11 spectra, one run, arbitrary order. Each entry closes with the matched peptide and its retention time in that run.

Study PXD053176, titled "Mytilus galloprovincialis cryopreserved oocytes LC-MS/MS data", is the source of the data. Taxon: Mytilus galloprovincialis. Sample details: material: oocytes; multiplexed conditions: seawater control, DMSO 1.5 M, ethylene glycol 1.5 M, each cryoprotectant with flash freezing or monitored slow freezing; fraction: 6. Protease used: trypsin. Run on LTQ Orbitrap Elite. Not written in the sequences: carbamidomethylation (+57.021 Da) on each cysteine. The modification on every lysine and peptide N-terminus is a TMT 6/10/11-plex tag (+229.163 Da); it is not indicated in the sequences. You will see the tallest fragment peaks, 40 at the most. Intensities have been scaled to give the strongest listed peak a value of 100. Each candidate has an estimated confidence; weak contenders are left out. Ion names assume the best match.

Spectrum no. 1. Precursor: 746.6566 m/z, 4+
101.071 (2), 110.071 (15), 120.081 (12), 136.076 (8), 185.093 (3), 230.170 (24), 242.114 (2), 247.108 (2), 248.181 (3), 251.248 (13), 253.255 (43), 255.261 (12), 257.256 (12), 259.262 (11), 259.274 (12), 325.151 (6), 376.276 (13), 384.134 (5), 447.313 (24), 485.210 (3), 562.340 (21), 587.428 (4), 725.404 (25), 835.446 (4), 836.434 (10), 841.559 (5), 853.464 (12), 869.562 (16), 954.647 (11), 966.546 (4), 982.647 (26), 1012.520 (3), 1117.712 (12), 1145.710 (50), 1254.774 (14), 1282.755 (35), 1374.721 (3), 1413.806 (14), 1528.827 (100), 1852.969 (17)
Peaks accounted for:
101.071	Q immonium
110.071	H immonium
120.081	F immonium
136.076	Y immonium
185.093	PS internal
230.170	tag ion
242.114	PSG internal
376.276	y1
384.134	HMD internal
447.313	y2
562.340	y3
587.428	b1
725.404	y4
835.446	y5-H2O
836.434	y5-NH3
853.464	y5
869.562	b4
954.647	a5
966.546	y6
982.647	b5
1117.712	a6
1145.710	b6
1413.806	b8
1528.827	b9
1852.969	b13-H2O
Best hit: KGPQLYHMDPSGTFIQYDAK (confidence 0.99)
RT: 119.7 min

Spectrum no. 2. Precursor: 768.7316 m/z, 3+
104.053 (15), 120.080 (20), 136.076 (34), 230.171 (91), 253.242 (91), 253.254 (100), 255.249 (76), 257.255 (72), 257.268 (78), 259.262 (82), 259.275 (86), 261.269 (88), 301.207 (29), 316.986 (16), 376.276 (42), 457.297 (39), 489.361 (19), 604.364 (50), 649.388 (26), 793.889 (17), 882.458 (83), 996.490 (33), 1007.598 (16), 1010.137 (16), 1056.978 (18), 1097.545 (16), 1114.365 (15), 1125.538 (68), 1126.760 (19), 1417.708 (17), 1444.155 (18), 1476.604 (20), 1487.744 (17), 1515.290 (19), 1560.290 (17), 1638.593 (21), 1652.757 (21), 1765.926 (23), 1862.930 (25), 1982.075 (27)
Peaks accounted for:
104.053	M immonium
120.080	F immonium
136.076	Y immonium
230.171	tag ion
376.276	y1
457.297	b2
489.361	y2
604.364	b3
649.388	y3
882.458	b5
996.490	b6
1097.545	a7
1125.538	b7
Best hit: INFYDNELMTANCIK (confidence 0.99)
RT: 153.9 min

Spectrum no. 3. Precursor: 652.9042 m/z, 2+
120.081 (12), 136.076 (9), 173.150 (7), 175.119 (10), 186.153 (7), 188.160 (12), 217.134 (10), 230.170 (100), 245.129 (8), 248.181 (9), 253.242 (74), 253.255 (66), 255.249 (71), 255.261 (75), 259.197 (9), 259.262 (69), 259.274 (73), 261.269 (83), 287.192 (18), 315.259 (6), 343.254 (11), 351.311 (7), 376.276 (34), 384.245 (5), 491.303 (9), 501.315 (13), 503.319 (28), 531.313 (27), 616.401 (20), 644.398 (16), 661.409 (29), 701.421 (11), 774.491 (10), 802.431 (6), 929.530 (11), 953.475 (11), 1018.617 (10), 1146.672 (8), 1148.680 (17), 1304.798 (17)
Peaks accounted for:
120.081	F immonium
230.170	tag ion
259.197	a1
287.192	b1
376.276	y1
384.245	b2
491.303	y2
503.319	a3
531.313	b3
616.401	a4
644.398	b4
661.409	y4
701.421	b5
774.491	y5
929.530	b7
1018.617	y7
1304.798	prec
Best hit: GPFIGIDK (confidence 0.99)
RT: 121.2 min

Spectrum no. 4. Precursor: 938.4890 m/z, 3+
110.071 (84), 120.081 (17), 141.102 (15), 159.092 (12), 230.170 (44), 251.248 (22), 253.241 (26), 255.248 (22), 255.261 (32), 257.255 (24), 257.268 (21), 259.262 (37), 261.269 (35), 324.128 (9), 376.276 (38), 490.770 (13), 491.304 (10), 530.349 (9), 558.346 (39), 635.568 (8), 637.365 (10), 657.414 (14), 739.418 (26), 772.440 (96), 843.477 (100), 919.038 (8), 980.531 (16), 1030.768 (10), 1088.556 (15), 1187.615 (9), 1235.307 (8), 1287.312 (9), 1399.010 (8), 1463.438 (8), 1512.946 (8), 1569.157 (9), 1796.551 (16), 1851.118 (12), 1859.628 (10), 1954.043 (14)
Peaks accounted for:
110.071	H immonium
120.081	F immonium
159.092	W immonium
230.170	tag ion
324.128	DAH internal
376.276	y1
490.770	b7 2+
491.304	y2
530.349	a3
558.346	b3
657.414	b4
739.418	y4
772.440	b5
843.477	b6
980.531	b7
1088.556	y6
Best hit: TNLVDAHIQDFELWYTFDK (confidence 0.99)
RT: 181.7 min

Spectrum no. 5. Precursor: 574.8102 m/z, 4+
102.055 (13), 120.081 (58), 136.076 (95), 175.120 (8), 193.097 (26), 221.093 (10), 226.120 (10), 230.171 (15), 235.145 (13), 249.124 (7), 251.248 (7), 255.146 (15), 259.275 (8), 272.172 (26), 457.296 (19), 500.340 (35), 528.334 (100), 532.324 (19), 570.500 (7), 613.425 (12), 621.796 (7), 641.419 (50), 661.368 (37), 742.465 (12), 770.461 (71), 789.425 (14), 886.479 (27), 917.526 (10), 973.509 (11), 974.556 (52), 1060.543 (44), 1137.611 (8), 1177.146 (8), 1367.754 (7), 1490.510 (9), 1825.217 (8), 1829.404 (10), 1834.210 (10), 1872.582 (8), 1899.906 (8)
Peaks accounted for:
102.055	E immonium
120.081	F immonium
136.076	Y immonium
175.120	y1
193.097	GY-CO internal
221.093	GY internal
226.120	PQ internal
230.171	tag ion
255.146	y2-NH3
272.172	y2
457.296	b3
500.340	a4
528.334	b4
532.324	y4
613.425	a5
641.419	b5
661.368	y5
742.465	a6
770.461	b6
789.425	y6
886.479	y7
917.526	b7
973.509	y8
974.556	b8
1060.543	y9
1137.611	b9
Best hit: LGGALEFGYVSSPQEFIPR (confidence 0.99)
RT: 174.3 min

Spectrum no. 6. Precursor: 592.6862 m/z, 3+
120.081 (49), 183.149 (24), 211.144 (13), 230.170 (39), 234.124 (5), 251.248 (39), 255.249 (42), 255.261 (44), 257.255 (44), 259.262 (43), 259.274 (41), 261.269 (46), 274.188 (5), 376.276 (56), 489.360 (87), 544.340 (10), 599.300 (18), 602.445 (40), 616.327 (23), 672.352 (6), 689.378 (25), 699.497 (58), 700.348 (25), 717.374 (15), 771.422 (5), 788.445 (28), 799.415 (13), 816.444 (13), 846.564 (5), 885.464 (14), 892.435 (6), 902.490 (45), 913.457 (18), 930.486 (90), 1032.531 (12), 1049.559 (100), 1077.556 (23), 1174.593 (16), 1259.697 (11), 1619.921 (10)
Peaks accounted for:
120.081	F immonium
183.149	PI-CO internal
211.144	PI internal
230.170	tag ion
376.276	y1
489.360	y2
599.300	b3-NH3
602.445	y3
616.327	b3
689.378	a4
699.497	y4
700.348	b4-NH3
717.374	b4
788.445	a5
799.415	b5-NH3
816.444	b5
846.564	y5
902.490	a6
913.457	b6-NH3
930.486	b6
1049.559	a7
1077.556	b7
Best hit: DRDTVNFPILK (confidence 0.99)
RT: 116.7 min

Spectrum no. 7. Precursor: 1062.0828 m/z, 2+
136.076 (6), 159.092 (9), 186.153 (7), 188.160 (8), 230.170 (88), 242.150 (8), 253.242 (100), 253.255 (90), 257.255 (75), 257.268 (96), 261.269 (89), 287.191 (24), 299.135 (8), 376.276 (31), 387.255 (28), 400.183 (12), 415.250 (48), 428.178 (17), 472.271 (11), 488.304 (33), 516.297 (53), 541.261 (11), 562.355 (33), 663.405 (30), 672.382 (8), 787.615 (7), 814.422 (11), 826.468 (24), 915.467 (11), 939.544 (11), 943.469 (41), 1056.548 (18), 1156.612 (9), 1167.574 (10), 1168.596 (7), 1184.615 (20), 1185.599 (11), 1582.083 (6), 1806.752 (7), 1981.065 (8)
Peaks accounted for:
136.076	Y immonium
159.092	W immonium
230.170	tag ion
287.191	b1
299.135	PSN internal
376.276	y1
387.255	a2
400.183	TPSN internal
415.250	b2
428.178	PSNE internal
488.304	a3
516.297	b3
541.261	PSNEL internal
562.355	y2
663.405	y3
814.422	b6
826.468	y4
915.467	a7
939.544	y5
943.469	b7
1056.548	b8
1156.612	a9
1167.574	b9-NH3
1184.615	b9
Best hit: GQTPSNELQIYTWK (confidence 0.99)
RT: 133.7 min

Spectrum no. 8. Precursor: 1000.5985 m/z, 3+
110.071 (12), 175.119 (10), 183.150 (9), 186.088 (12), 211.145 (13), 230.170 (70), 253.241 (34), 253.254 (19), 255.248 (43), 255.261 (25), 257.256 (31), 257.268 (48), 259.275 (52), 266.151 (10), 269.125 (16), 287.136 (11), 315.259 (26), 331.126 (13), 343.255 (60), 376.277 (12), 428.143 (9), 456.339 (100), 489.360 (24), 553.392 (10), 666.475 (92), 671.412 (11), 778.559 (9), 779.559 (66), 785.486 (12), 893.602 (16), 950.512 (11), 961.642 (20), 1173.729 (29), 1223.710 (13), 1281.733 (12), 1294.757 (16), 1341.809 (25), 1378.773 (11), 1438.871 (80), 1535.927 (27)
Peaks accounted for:
183.150	IP-CO internal
211.145	IP internal
230.170	tag ion
266.151	APP internal
315.259	a1
331.126	TND internal
343.255	b1
376.277	y1
456.339	b2
489.360	y2
553.392	b3
666.475	b4
671.412	y8 2+
779.559	b5
893.602	b6
961.642	y4
1173.729	y6
1223.710	b9
1294.757	b10
1341.809	y8
1438.871	y9
1535.927	y10
Best hit: IIPILNTNDAVAPPPAPDKDLK (confidence 0.99)
RT: 150.6 min

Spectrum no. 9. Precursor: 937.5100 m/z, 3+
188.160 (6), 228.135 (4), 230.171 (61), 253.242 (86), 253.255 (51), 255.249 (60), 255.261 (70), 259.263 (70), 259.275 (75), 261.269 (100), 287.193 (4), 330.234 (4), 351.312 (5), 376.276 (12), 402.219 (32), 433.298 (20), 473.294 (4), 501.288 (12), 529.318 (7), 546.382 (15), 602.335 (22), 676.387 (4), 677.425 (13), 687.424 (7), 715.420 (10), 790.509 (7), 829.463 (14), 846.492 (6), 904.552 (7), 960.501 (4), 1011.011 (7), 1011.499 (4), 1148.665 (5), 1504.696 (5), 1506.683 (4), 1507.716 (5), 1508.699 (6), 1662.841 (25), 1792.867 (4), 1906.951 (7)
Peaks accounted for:
230.171	tag ion
287.193	b1
376.276	y1
402.219	b2
433.298	y2
473.294	a3
501.288	b3
546.382	y3
602.335	b4
677.425	y4
687.424	a5
715.420	b5
790.509	y5
829.463	b6
904.552	y6
960.501	b7
1011.011	b14 2+
1148.665	y8
1662.841	b11
1906.951	b13
Best hit: GDVTINMKDDDMLNLMLGK (confidence 0.99)
RT: 172.3 min

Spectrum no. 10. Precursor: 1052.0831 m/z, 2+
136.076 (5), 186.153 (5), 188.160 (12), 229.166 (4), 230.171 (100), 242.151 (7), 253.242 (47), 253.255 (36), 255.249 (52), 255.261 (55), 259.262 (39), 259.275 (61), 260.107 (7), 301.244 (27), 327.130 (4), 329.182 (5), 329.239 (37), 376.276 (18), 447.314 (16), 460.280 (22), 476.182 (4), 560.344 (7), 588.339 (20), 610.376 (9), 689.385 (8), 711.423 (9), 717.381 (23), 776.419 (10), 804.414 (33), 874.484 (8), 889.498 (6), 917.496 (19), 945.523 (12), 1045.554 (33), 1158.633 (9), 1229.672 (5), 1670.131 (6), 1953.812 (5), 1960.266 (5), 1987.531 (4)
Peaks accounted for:
136.076	Y immonium
230.171	tag ion
301.244	a1
329.182	SIQ internal
329.239	b1
376.276	y1
447.314	y2
460.280	b2
476.182	MQES internal
560.344	a3
588.339	b3
610.376	y3
689.385	a4
711.423	y4
717.381	b4
776.419	a5
804.414	b5
874.484	y5
889.498	a6
917.496	b6
945.523	y6
1045.554	b7
1158.633	b8
1229.672	b9
Best hit: VMQESIQLAYTYAK (confidence 0.99)
RT: 157.1 min

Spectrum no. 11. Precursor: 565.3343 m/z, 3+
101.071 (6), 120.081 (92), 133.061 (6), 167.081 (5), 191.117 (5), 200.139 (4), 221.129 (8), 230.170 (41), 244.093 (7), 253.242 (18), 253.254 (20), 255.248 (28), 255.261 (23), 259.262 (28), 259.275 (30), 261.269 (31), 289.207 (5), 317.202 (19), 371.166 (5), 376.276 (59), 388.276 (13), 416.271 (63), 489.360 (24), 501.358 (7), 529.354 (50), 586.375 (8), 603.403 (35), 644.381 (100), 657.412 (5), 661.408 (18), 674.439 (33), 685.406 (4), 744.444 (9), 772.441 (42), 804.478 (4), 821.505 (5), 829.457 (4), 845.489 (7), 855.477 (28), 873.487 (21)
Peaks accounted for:
101.071	Q immonium
120.081	F immonium
230.170	tag ion
244.093	DQ internal
289.207	a1
317.202	b1
376.276	y1
388.276	a2
416.271	b2
489.360	y2
501.358	a3
529.354	b3
586.375	y3-NH3
603.403	y3
644.381	b4
657.412	y4-NH3
674.439	y4
744.444	a5
772.441	b5
804.478	y5-NH3
821.505	y5
845.489	a6
855.477	b6-H2O
873.487	b6
Best hit: SVIDQTFANIK (confidence 0.99)
RT: 135.0 min